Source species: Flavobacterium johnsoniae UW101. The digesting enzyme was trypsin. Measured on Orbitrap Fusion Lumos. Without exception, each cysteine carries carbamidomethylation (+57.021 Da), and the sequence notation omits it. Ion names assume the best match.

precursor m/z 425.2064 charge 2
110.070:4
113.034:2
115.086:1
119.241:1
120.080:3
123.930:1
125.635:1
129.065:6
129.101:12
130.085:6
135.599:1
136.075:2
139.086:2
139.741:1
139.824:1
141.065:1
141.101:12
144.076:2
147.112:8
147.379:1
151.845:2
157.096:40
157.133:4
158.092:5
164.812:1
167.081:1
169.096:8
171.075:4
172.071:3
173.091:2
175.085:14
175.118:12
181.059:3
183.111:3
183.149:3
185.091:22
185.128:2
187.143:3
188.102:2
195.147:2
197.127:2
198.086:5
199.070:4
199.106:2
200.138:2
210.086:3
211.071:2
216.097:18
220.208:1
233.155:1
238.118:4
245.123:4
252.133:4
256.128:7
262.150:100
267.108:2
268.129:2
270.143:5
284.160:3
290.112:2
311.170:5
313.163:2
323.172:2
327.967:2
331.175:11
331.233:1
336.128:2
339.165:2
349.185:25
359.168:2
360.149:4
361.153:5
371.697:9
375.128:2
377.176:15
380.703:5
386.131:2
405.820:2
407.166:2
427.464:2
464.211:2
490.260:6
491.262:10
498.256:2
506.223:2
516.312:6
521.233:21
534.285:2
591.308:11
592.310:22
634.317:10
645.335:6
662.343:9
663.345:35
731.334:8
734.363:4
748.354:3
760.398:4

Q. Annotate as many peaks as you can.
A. 147.112 is y1, 349.185 is y2, 464.211 is y3, 521.233 is y4, 634.317 is y5, 748.354 is y6, 216.097 is b2, 129.101 is y1-18, 130.085 is y1-17, 331.175 is y2-18, 731.334 is y6-17, 198.086 is b2-18, 199.070 is b2-17, 311.170 is b3-18, 188.102 is a2

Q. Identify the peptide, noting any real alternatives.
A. TNIGDW(ox)K (90%)

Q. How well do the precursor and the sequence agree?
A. Theory gives m/z 425.2087; the error is then -5.4 ppm.

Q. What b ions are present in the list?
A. b2.

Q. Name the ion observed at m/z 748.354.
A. Assignment for m/z 748.354: y6, i.e. the last 6 residues (NIGDWK), charge 1+.

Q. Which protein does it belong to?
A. Riboflavin synthase (Fjoh_0650, A5FM93), residues 69 to 75.